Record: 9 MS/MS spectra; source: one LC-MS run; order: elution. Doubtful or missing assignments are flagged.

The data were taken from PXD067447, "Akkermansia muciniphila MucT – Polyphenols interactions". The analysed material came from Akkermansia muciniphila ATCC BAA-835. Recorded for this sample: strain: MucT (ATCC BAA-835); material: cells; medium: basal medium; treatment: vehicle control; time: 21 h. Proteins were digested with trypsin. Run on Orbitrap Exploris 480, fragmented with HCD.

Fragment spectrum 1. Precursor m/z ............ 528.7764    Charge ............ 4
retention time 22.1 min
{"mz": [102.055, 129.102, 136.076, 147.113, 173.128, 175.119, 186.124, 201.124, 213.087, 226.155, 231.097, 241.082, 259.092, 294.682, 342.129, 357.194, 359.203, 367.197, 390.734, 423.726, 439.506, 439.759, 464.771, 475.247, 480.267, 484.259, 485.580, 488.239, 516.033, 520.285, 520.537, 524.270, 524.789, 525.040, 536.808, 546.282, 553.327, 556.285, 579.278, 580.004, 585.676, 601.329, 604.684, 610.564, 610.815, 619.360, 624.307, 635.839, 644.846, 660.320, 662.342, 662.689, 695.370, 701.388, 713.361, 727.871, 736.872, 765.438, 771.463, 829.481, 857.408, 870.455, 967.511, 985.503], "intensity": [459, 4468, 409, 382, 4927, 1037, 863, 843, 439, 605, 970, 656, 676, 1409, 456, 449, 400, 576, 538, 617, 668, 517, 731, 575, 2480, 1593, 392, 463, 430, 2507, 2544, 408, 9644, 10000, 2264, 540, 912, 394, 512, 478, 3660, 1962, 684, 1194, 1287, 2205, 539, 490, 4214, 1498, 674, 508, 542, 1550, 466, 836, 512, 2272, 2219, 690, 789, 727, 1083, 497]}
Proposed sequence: KIGYHDWIRLHNPDYGK
ID confidence: 90%
Not ruled out: n/a
Elemental formula: C98H142N28O25; Calculated monoisotopic mass: 2111.0701 Da; Bonds covered: 4 of 16
Labelled peaks:
129.10 → y1-H2O+
136.08 → Y immonium
147.11 → y1+
186.12 → y2-H2O+
367.20 → y3+
524.27 → precursor-H2O++++
579.28 → y5+
624.31 → y15+++
701.39 → b11-H2O++
Likely also present: SLAERVQESGKPMKMPPLNAYHR (5+), giving y1+ 175.12, b2+ 201.12, y4+ 546.28, y5+ 660.32, y7+ 870.46, y8+ 967.51

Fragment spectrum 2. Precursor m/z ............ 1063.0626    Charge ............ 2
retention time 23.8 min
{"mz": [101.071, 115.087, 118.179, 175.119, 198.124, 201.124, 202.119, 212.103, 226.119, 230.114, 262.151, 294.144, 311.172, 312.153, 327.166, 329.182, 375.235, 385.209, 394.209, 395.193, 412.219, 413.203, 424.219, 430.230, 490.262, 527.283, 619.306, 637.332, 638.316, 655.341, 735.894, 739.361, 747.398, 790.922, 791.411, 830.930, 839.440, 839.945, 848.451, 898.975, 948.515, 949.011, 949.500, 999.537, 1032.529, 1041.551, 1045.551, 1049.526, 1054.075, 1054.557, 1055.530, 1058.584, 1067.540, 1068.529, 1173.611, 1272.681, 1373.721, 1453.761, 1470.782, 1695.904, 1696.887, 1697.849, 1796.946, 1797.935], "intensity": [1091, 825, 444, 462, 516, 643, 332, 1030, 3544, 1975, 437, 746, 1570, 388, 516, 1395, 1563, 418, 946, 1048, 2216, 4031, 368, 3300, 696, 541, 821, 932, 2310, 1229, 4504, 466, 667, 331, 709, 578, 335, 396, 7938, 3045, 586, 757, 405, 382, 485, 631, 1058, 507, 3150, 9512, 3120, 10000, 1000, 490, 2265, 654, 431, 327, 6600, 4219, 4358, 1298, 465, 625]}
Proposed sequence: QTVTPQPTVDPLTKEDISR
ID confidence: 99%
Not ruled out: n/a
Elemental formula: C91H153N25O33; Calculated monoisotopic mass: 2124.1063 Da; Bonds covered: 16 of 18
Labelled peaks:
101.07 → a1+
175.12 → y1+
198.12 → int(PQ-CO)
201.12 → int(TV)
202.12 → a2+
212.10 → b2-H2O+
226.12 → int(PQ)
230.11 → b2+
262.15 → y2+
311.17 → b3-H2O+
312.15 → b3-NH3+
327.17 → int(TPQ)
329.18 → b3+
375.24 → y3+
412.22 → b4-H2O+
413.20 → b4-NH3+
424.22 → int(TPQP)
430.23 → b4+
490.26 → y4+
527.28 → b5+
619.31 → y5+
637.33 → b6-H2O+
638.32 → b6-NH3+
655.34 → b6+
735.89 → y13++
747.40 → y6+
790.92 → y14-H2O++
791.41 → y14-NH3++
839.44 → y15-H2O++
839.95 → y15-H2O++ isotope
848.45 → y7+
898.98 → y16++
948.52 → y17++
949.01 → y17++ isotope
1041.55 → y9-NH3+
1049.53 → b10-H2O+
1054.56 → precursor-NH3++
1058.58 → y9+
1067.54 → b10+
1173.61 → y10+
1272.68 → y11+
1373.72 → y12+
1453.76 → y13-NH3+
1470.78 → y13+
1695.90 → y15+
1796.95 → y16+
1797.94 → y16+ isotope

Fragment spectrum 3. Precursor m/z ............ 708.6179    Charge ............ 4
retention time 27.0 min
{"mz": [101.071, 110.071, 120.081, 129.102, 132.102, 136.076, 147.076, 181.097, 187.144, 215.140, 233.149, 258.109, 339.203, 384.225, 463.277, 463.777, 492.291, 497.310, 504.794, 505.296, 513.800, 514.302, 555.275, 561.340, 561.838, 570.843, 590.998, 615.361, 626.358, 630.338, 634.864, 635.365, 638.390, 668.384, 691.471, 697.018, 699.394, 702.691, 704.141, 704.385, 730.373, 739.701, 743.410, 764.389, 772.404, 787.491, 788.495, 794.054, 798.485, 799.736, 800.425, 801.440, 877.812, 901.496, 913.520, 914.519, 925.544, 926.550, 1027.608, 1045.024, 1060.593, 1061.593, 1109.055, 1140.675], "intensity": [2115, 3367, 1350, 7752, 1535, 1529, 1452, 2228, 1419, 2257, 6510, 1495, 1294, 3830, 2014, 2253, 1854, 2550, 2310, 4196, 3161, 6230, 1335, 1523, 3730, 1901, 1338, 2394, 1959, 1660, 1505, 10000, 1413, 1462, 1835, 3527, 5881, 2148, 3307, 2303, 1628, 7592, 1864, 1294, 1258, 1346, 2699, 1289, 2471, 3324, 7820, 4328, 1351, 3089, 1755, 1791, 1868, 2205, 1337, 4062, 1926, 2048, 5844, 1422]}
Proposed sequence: (pyro)-QQMTKLKVYAGASHPHEAQQPTAITL
ID confidence: 60%
Not ruled out: n/a
Labelled peaks:
101.07 → Q immonium
110.07 → H immonium
132.10 → y1+
136.08 → Y immonium
215.14 → y2-H2O+
233.15 → y2+
615.36 → y6+
697.02 → b19+++
739.70 → b20+++
1045.02 → b19++
1109.06 → b20++

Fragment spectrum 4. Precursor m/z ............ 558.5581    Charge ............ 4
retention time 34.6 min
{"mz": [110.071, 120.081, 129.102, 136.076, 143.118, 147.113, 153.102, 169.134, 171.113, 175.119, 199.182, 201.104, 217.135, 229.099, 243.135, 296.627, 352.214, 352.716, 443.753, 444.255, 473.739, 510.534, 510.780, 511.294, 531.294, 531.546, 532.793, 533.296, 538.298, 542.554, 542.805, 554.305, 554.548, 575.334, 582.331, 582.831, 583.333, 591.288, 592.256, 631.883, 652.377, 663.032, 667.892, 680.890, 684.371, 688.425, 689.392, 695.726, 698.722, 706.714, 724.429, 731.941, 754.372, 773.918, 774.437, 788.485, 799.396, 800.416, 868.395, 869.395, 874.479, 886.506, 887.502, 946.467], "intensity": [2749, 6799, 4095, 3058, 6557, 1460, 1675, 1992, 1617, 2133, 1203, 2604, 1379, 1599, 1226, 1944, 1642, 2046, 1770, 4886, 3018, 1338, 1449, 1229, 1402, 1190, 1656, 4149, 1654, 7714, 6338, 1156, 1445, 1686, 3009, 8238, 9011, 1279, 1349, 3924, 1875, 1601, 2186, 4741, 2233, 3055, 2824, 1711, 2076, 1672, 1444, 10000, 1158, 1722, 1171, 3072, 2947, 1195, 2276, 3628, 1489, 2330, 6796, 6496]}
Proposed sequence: M(ox)ENQHLSLLDRVYTVLRK
ID confidence: 90%
Not ruled out: n/a
Elemental formula: C97H163N29O29S; Calculated monoisotopic mass: 2230.1892 Da; Bonds covered: 6 of 17
Labelled peaks:
110.07 → H immonium
129.10 → y1-H2O+
136.08 → Y immonium
147.11 → y1+
542.55 → precursor-CH4SO++++
542.81 → precursor-CH4SO++++ isotope
631.88 → y10++
652.38 → y16+++
688.43 → y11++
731.94 → y12++
788.49 → y13++
799.40 → b13-H2O++

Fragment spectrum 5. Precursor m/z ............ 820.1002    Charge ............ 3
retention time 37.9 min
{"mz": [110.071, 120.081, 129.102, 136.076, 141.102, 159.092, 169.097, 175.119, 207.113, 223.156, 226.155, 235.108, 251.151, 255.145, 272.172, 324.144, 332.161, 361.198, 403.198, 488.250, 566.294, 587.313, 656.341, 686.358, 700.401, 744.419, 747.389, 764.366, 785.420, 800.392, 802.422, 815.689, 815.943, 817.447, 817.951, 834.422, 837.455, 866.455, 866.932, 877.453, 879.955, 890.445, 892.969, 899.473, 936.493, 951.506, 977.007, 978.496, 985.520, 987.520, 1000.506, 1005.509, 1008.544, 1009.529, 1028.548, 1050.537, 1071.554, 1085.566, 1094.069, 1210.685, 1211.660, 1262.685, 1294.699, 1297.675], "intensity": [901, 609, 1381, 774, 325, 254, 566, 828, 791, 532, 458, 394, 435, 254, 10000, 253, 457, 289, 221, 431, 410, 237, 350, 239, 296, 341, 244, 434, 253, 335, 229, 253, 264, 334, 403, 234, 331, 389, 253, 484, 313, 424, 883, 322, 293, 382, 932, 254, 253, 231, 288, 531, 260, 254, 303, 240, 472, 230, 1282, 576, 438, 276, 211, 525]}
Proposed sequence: SFPAPKFDPTVTVSFHLTVDPR
ID confidence: 90%
Not ruled out: n/a
Elemental formula: C115H172N28O32; Calculated monoisotopic mass: 2457.2692 Da; Bonds covered: 10 of 21
Labelled peaks:
110.07 → H immonium
120.08 → F immonium
141.10 → int(PA-CO)
169.10 → int(PA)
175.12 → y1+
207.11 → a2+
223.16 → int(HL-CO)
226.16 → int(PK)
235.11 → b2+
251.15 → int(HL)
255.15 → y2-NH3+
272.17 → y2+
332.16 → b3+
403.20 → b4+
488.25 → int(PKFD)
587.31 → y5+
656.34 → int(PAPKFD)
700.40 → y6+
802.42 → b15-H2O++
837.46 → y7+
879.96 → b16++
890.45 → b8+
936.49 → b17++
978.50 → b18-NH3++
1028.55 → y18++
1071.55 → y9+
1085.57 → b20-NH3++
1094.07 → b20++

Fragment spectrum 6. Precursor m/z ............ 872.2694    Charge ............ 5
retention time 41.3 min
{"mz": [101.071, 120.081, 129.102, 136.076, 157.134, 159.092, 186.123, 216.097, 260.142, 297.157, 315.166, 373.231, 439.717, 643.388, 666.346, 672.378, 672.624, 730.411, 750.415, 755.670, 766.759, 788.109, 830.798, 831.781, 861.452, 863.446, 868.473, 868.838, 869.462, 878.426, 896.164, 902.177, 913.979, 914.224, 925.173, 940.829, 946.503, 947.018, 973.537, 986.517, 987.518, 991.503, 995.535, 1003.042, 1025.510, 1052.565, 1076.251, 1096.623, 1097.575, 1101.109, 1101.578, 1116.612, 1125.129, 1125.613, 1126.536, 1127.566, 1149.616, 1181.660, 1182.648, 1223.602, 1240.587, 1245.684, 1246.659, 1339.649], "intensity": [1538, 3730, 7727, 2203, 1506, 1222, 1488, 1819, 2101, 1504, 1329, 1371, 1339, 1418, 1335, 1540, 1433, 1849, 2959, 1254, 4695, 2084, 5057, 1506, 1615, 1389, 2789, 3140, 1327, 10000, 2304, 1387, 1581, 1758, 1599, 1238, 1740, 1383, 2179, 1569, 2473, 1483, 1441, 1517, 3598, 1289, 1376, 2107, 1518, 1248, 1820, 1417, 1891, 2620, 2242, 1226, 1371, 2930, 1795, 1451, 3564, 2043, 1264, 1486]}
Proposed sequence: MKIISGTAHRELAERIAQSVGIQLTNVTVNTFPDGESFVK
ID confidence: 90%
Not ruled out: n/a
Elemental formula: C191H314N54O60S; Calculated monoisotopic mass: 4356.2900 Da; Bonds covered: 15 of 39
Labelled peaks:
101.07 → Q immonium
120.08 → F immonium
129.10 → y1-H2O+
216.10 → int(QS)
260.14 → b2+
297.16 → int(QSV-H2O)
315.17 → int(QSV)
373.23 → b3+
439.72 → y8++
666.35 → y6+
750.42 → b21+++
788.11 → b22+++
830.80 → b23+++
868.47 → b24+++
878.43 → y8+
902.18 → b25+++
940.83 → y26+++
1025.51 → y9+
1096.62 → b20++
1116.61 → b21-NH3++
1125.13 → b21++
1126.54 → y10+
1181.66 → b22++
1240.59 → y11+
1245.68 → b23++
1339.65 → y12+

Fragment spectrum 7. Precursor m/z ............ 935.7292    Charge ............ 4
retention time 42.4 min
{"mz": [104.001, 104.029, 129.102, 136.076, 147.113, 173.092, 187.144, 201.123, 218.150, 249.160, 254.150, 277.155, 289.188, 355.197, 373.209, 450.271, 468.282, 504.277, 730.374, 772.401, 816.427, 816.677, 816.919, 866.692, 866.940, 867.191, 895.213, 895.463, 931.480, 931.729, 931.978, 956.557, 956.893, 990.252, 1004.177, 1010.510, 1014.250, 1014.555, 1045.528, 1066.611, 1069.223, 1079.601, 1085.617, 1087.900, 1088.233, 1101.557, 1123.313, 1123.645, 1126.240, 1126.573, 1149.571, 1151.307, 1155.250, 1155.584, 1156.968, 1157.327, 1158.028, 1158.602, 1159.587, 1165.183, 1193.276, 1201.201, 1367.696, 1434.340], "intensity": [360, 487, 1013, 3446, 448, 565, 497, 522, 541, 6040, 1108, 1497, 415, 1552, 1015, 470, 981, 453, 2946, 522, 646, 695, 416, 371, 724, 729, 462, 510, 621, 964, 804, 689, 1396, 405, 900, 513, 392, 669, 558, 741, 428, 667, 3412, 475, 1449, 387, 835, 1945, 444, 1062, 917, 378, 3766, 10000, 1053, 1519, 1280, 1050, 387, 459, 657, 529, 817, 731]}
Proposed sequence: YISDGYTLERNLPKALEYLEIARDADPESQAAK
ID confidence: 90%
Not ruled out: n/a
Elemental formula: C165H259N43O56; Calculated monoisotopic mass: 3738.8741 Da; Bonds covered: 10 of 32
Labelled peaks:
129.10 → y1-H2O+
136.08 → Y immonium
147.11 → y1+
201.12 → y2-NH3+
218.15 → y2+
249.16 → a2+
277.16 → b2+
289.19 → y3+
504.28 → y5+
730.37 → y7+
772.40 → y21+++
816.92 → b14-H2O++
866.69 → y31++++
866.94 → y31++++ isotope
867.19 → y31++++ 2nd isotope
1004.18 → b26+++
1045.53 → y19++
1087.90 → y29+++
1088.23 → y29+++ isotope
1126.24 → y30+++
1126.57 → y30+++ isotope
1155.25 → y31+++
1155.58 → y31+++ isotope

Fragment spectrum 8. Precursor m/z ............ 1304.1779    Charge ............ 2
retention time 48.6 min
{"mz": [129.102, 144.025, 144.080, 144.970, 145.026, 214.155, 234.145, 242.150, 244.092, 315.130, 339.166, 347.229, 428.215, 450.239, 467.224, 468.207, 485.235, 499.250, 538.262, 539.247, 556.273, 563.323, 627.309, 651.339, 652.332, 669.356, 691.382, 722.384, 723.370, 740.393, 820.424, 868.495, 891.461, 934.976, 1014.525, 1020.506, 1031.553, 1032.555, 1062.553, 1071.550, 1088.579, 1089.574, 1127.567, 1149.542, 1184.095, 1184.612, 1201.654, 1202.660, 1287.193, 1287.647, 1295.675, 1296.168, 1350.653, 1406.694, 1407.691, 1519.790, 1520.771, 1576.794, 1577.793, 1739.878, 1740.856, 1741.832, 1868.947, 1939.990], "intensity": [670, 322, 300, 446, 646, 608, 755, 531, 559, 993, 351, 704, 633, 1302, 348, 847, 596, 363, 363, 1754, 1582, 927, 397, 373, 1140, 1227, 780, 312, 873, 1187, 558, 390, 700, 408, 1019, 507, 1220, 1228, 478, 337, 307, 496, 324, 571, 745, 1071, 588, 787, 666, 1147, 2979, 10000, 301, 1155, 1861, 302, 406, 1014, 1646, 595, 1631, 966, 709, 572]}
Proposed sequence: QINEALAKYGIGSIEEAEQLCLSK
ID confidence: 99%
Not ruled out: n/a
Elemental formula: C113H187N29O39S; Calculated monoisotopic mass: 2606.3262 Da; Bonds covered: 18 of 23
Labelled peaks:
129.10 → y1-H2O+
214.16 → a2+
234.15 → y2+
242.15 → b2+
244.09 → int(NE)
315.13 → int(NEA)
339.17 → b3-NH3+
347.23 → y3+
428.22 → int(INEA)
450.24 → y4+
467.22 → b4-H2O+
468.21 → b4-NH3+
485.24 → b4+
538.26 → b5-H2O+
539.25 → b5-NH3+
556.27 → b5+
563.32 → y5+
651.34 → b6-H2O+
652.33 → b6-NH3+
669.36 → b6+
691.38 → y6+
722.38 → b7-H2O+
723.37 → b7-NH3+
740.39 → b7+
820.42 → y7+
868.50 → b8+
891.46 → y8+
1014.53 → b9-NH3+
1020.51 → y9+
1031.55 → b9+
1032.56 → b9+ isotope
1071.55 → b10-NH3+
1088.58 → b10+
1149.54 → y10+
1201.65 → b11+
1202.66 → b11+ isotope
1406.69 → y13+
1407.69 → y13+ isotope
1576.79 → y15+
1577.79 → y15+ isotope

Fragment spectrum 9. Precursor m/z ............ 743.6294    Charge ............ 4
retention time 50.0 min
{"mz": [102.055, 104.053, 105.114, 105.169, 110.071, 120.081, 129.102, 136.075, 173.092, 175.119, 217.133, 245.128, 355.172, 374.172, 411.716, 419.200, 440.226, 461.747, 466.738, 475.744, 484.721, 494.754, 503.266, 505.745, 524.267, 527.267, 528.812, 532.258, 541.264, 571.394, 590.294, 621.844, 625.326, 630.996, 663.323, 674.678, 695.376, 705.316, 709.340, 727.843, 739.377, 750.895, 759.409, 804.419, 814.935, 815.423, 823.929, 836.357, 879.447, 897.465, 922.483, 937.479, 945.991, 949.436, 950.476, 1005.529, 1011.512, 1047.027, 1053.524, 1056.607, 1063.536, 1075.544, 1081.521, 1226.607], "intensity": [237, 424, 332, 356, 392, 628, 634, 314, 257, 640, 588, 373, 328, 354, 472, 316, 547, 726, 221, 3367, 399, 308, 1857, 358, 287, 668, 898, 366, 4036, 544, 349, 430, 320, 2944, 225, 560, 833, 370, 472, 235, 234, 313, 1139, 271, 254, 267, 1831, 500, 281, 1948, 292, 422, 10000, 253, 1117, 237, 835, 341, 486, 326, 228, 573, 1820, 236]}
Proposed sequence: HRDKGDLGAMPFEQFADLVAREIAER
ID confidence: 90%
Not ruled out: n/a
Elemental formula: C129H203N39O40S; Calculated monoisotopic mass: 2970.4770 Da; Bonds covered: 12 of 25
Labelled peaks:
102.06 → E immonium
104.05 → M immonium
110.07 → H immonium
120.08 → F immonium
175.12 → y1+
217.13 → int(PF-CO)
245.13 → int(PF)
355.17 → b6++
374.17 → int(PFE)
411.72 → b7++
440.23 → b8++
466.74 → b9-H2O++
475.74 → b9++
528.81 → y9++
532.26 → b10-H2O++
541.26 → b10++
621.84 → y11++
631.00 → y16+++
663.32 → b12++
674.68 → y17+++
695.38 → y12++
709.34 → b6+
727.84 → b13++
739.38 → precursor-NH3++++
750.90 → y13-NH3++
759.41 → y13++
804.42 → b7-H2O+
815.42 → y14-NH3++
823.93 → y14++
879.45 → b8+
897.47 → y15++
922.48 → a9+
937.48 → y16-NH3++
945.99 → y16++
949.44 → b17-H2O++
950.48 → b9+
1011.51 → y17++
1047.03 → y18++
1053.52 → a10+
1056.61 → y9+
1075.54 → y19++
1081.52 → b10+